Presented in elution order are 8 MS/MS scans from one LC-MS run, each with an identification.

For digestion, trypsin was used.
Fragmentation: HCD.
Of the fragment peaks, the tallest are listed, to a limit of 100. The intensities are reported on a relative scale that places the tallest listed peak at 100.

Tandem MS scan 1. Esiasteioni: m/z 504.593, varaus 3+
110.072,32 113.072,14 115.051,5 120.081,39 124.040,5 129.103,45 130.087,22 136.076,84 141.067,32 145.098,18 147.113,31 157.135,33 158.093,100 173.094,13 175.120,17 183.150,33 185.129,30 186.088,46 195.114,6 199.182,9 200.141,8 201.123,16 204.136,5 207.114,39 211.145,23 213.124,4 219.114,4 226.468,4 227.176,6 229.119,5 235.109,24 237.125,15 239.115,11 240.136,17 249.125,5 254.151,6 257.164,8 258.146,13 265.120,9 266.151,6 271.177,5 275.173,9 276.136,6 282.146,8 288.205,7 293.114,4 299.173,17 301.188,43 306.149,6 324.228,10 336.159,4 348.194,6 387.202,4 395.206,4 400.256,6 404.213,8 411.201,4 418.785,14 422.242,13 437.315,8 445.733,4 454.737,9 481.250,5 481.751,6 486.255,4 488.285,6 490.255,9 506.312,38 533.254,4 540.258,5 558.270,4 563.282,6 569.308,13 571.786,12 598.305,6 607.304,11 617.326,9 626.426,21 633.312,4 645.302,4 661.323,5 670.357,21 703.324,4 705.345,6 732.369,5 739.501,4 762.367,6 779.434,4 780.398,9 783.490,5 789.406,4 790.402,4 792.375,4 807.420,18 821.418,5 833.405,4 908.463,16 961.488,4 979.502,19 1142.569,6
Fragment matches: {"110.07": "imm H", "120.08": "imm F", "129.10": "y1-18", "130.09": "y1-17", "136.08": "imm Y", "145.10": "int AT-28", "147.11": "y1", "157.14": "int AL-28", "158.09": "a2", "173.09": "int AT", "185.13": "int AL", "186.09": "b2", "207.11": "int AY-28", "235.11": "int AY", "239.12": "int TH", "249.13": "int TF", "257.16": "y2-18", "258.15": "y2-17", "271.18": "a3", "275.17": "y2", "276.14": "int FQ", "282.15": "b3-17", "299.17": "b3", "306.15": "int AYA", "336.16": "int YAT", "348.19": "int LAY", "395.21": "y6-18^2", "404.21": "y6^2", "411.20": "int ATHT", "422.24": "y3", "445.73": "y7-18^2", "454.74": "y7^2", "481.25": "y8-18^2", "490.26": "y8^2", "533.25": "int HTFF", "569.31": "y4", "571.79": "y9^2", "598.31": "y10-18^2", "607.30": "y10^2", "670.36": "y5", "789.41": "y6-18", "807.42": "y6", "908.46": "y7", "961.49": "y8-18", "979.50": "y8", "1142.57": "y9"}
Peptide: NALAYATHTFFQK (99%)
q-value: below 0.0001

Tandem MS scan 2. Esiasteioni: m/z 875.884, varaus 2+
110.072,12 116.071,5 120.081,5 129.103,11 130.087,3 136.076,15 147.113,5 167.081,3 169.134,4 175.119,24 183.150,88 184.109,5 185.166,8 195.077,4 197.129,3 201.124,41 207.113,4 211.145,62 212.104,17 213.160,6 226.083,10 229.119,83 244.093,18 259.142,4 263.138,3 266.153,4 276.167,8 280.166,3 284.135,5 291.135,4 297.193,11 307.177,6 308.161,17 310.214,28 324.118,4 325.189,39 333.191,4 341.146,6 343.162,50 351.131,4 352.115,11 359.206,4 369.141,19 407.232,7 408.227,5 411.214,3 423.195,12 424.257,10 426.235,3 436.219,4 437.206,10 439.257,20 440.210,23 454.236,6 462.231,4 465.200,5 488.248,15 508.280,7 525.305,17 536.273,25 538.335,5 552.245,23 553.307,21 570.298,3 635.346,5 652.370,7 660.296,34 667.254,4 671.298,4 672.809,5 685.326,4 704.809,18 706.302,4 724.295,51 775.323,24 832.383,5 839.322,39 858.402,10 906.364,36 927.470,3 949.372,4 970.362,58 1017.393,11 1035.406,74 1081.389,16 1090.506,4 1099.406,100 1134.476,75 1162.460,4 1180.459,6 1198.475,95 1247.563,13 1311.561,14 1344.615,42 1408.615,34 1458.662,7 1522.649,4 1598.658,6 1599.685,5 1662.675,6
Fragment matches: {"175.12": "y1", "183.15": "int PI-28", "184.11": "int NP-28", "185.17": "int IV-28", "201.12": "a2", "211.15": "int PI", "212.10": "int NP", "213.16": "int IV", "226.08": "int EN-18", "229.12": "b2", "244.09": "int EN", "259.14": "y2-17", "276.17": "y2", "310.21": "int PIV", "325.19": "int NPI", "341.15": "int ENP", "343.16": "b3", "359.21": "y3-64", "424.26": "int NPIV", "439.26": "int PIVE", "440.21": "b4", "488.25": "y4-64", "536.27": "b5-17", "552.25": "y4", "570.30": "int PIVEM", "635.35": "b6-17", "652.37": "b6", "660.30": "y6-64", "672.81": "y12-64^2", "685.33": "int PIVEMD", "704.81": "y12^2", "724.30": "y6", "775.32": "y7-64", "839.32": "y7", "906.36": "y8-64", "970.36": "y8", "1035.41": "y9-64", "1081.39": "y9-18", "1099.41": "y9", "1134.48": "y10-64", "1180.46": "y10-18", "1198.48": "y10", "1247.56": "y11-64", "1311.56": "y11", "1344.62": "y12-64", "1408.62": "y12", "1458.66": "y13-64", "1522.65": "y13"}
Peptide: VENPIVEMDGDEM[Oxidation]TR (99%)
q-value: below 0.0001

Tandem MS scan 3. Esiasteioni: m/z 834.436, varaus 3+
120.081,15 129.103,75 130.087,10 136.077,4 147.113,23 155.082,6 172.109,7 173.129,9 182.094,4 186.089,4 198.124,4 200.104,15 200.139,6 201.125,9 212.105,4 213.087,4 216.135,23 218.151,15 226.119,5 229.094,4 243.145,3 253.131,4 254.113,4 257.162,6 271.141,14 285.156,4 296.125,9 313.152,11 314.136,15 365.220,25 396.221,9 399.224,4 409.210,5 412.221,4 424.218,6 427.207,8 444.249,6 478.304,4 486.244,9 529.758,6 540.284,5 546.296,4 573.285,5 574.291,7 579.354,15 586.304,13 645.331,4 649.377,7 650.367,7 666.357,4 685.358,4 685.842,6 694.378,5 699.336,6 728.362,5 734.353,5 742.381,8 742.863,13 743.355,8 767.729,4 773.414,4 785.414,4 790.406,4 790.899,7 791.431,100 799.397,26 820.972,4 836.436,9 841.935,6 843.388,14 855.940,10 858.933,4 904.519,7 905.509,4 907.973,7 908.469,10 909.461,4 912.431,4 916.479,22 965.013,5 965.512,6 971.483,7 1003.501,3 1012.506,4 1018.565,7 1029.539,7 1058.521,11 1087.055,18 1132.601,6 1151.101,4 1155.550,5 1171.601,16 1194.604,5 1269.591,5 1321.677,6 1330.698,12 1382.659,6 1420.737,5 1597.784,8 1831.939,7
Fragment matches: {"120.08": "imm F", "129.10": "y1-18", "130.09": "y1-17", "147.11": "y1", "173.13": "a2", "198.12": "int SK-18", "200.14": "y2-18", "201.13": "b2", "213.09": "int DP", "216.14": "int SK", "218.15": "y2", "229.09": "int NN", "296.13": "int DPT-18", "313.15": "int PTN", "314.14": "int DPT", "365.22": "y3", "396.22": "y7^2", "444.25": "b4", "478.30": "y4", "540.28": "int PTNNI", "573.29": "b5", "574.29": "int PDTIF", "579.35": "y5", "586.30": "b10^2", "645.33": "int PDTIFA", "685.36": "b12^2", "694.38": "y6", "742.38": "b13^2", "767.73": "y20^3", "773.41": "y7-18", "791.43": "y7", "799.40": "b14^2", "855.94": "b15^2", "858.93": "y15^2", "904.52": "y8", "908.47": "y16^2", "965.01": "y17^2", "965.51": "y17^2 isotope", "1003.50": "b18-18^2", "1012.51": "b18^2", "1018.57": "y9", "1029.54": "y18^2", "1087.06": "y19^2", "1132.60": "y10", "1151.10": "y20^2", "1171.60": "b10", "1194.60": "y21^2", "1330.70": "y12", "1597.78": "b14"}
Peptide: ISKDEIVRDDPTNNIPDTIFAK (99%)
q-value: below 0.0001

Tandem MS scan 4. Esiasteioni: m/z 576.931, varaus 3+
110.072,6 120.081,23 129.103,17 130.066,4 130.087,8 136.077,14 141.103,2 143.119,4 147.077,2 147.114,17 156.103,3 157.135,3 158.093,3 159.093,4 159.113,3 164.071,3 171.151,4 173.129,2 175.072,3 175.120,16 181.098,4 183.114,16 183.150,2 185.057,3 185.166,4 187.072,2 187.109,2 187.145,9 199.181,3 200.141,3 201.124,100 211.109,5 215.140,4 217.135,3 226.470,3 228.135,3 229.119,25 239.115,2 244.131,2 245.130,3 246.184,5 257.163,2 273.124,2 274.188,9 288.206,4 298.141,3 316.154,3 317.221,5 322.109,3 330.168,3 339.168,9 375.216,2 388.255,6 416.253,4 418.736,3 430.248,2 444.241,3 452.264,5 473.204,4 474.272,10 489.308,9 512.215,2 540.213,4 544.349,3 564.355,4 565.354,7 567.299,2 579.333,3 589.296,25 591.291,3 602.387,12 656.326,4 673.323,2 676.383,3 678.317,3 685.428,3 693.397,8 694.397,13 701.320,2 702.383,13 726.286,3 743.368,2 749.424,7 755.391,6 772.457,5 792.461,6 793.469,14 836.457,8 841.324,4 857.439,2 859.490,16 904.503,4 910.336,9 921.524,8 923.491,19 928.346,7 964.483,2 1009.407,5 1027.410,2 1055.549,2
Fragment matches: {"110.07": "imm H", "158.09": "y1-17", "159.09": "imm W", "175.12": "y1", "257.16": "y2-17", "274.19": "y2", "474.27": "y4", "512.22": "a5", "540.21": "b5", "589.30": "y5", "702.38": "y6", "726.29": "b6", "841.32": "b7", "910.34": "b8-18", "928.35": "b8", "1009.41": "b9-18", "1027.41": "b9"}
Peptide: DGETHWDSVIDAEVR (99%)
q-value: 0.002

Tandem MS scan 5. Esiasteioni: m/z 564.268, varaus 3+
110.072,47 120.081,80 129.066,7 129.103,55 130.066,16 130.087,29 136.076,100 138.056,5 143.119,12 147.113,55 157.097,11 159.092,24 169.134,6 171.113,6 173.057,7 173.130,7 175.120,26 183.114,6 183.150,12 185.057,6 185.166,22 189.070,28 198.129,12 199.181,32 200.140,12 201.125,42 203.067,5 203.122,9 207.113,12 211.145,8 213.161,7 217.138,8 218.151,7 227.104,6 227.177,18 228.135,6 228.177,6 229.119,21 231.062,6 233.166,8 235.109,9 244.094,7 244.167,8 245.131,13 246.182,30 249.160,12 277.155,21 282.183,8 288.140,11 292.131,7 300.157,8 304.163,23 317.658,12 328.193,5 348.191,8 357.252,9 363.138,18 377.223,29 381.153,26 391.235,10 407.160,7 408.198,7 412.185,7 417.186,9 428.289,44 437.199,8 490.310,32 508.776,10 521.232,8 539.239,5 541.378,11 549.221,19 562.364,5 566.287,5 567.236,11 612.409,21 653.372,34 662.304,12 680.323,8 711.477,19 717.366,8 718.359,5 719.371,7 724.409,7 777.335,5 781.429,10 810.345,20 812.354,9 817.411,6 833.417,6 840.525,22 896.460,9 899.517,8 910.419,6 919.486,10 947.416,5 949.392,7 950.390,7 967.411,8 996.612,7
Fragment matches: {"110.07": "imm H", "129.10": "y1-18", "130.09": "y1-17", "136.08": "imm Y", "147.11": "y1", "159.09": "imm W", "244.09": "b2", "246.18": "y2", "292.13": "int GAY", "348.19": "int AYL", "377.22": "y3", "381.15": "b3", "407.16": "int DGAY", "408.20": "int YLM", "490.31": "y4", "539.24": "a4", "549.22": "b4-18", "567.24": "b4", "653.37": "y5", "662.30": "b5-18", "680.32": "b5", "724.41": "y6", "777.34": "b6-18", "781.43": "y7", "896.46": "y8", "949.39": "b8-18", "950.39": "b8-18 isotope"}
Peptide: ENHWLDDGAYLMVK (99%)
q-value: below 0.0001
Probably mixed in: MGVEVALPLAK [z=2] - b2 189.07, y2 218.15, b3 288.14, y4 428.29, y6 612.41, y7 711.48, y8 840.53, y10 996.61

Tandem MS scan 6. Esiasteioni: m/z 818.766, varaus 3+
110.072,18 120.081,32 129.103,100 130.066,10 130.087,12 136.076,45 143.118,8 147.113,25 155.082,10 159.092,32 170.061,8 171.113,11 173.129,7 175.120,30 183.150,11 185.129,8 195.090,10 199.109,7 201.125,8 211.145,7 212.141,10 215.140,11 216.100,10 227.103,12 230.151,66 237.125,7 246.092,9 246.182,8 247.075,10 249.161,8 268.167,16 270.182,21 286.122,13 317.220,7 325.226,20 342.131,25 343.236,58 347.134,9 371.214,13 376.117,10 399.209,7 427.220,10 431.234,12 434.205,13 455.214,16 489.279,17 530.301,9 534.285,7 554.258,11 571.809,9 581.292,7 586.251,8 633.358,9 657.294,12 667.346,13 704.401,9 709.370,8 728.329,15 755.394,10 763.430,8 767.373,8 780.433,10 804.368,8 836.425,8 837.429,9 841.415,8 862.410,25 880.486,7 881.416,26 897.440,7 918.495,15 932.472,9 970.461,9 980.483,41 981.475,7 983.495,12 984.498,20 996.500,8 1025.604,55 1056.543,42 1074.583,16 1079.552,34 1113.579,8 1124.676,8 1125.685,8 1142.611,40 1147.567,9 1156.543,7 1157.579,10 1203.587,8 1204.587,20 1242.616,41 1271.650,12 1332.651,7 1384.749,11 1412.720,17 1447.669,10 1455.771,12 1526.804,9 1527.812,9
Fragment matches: {"129.10": "y1-18", "130.09": "y1-17", "147.11": "y1", "212.14": "b2-18", "230.15": "b2", "246.18": "y2", "317.22": "y3", "325.23": "b3-18", "342.13": "int PDE", "343.24": "b3", "455.21": "int IPDE", "571.81": "y10^2", "657.29": "int PDEIMA", "755.39": "y14-17^2", "932.47": "y8", "996.50": "b18-17^2", "1056.54": "y19^2", "1142.61": "y10", "1271.65": "y11", "1384.75": "y12", "1455.77": "y13", "1526.80": "y14", "1527.81": "y14 isotope"}
Peptide: TKIPDEIMAALEPIKDNEEAVK (99%)
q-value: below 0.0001

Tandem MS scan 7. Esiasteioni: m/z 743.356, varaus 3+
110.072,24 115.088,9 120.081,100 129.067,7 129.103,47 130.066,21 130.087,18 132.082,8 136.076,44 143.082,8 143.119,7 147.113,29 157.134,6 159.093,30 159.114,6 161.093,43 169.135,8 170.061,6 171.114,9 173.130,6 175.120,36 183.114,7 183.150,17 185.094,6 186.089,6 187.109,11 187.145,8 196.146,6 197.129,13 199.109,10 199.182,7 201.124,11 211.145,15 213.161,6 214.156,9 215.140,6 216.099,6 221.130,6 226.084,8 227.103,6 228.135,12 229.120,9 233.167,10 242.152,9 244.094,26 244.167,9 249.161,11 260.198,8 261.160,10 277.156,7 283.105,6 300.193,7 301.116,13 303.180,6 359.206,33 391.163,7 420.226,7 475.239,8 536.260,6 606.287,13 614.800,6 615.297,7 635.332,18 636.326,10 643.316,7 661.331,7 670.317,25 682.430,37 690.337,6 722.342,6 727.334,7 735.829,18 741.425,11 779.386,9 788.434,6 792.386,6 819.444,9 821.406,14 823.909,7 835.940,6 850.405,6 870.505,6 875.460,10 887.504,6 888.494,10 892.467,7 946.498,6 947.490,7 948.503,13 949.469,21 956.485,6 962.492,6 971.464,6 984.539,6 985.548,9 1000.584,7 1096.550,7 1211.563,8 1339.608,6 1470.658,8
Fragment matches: {"110.07": "imm H", "120.08": "imm F", "129.10": "a2", "143.08": "y2-18", "159.09": "imm W", "161.09": "y2", "283.11": "int NEG-18", "301.12": "int NEG", "391.16": "int QFD", "475.24": "b9^2", "536.26": "b6", "606.29": "b11^2", "635.33": "b7", "670.32": "b12^2", "727.33": "b13-17^2", "735.83": "b13^2", "792.39": "b14^2", "821.41": "b8", "949.47": "b9", "1096.55": "b10", "1211.56": "b11", "1339.61": "b12", "1470.66": "b13"}
Peptide: VGQGHGVWQFDQMLLNEGAAA (99%)
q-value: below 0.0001

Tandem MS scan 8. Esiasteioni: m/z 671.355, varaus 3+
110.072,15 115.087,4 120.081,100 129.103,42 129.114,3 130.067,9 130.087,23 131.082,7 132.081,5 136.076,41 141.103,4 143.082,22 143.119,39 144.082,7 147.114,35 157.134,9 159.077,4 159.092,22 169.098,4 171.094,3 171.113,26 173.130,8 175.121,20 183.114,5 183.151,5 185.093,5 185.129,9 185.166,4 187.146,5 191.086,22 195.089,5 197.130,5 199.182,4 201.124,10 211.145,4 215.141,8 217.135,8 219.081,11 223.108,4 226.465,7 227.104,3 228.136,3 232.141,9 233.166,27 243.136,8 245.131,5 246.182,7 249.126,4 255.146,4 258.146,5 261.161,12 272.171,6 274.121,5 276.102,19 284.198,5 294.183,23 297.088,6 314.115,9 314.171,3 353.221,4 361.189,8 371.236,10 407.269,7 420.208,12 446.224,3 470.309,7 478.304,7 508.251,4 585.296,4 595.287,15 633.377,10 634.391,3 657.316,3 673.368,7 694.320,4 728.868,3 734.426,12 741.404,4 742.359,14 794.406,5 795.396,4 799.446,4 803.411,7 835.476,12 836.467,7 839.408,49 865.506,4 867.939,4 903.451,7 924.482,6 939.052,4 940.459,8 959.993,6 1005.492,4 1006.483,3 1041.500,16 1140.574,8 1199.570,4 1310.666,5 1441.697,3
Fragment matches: {"120.08": "imm F", "129.11": "imm R", "175.12": "y1", "191.09": "a2", "219.08": "b2", "232.14": "y2", "258.15": "int TVG", "276.10": "b3", "284.20": "int GIL", "361.19": "y3", "420.21": "y7^2", "508.25": "y4", "595.29": "y5", "741.40": "b8-18", "742.36": "y6", "839.41": "y7", "940.46": "y8", "1041.50": "y9", "1140.57": "y10", "1310.67": "y12"}
Peptide: SMGILTVGIVTTPFSFEGR (99%)
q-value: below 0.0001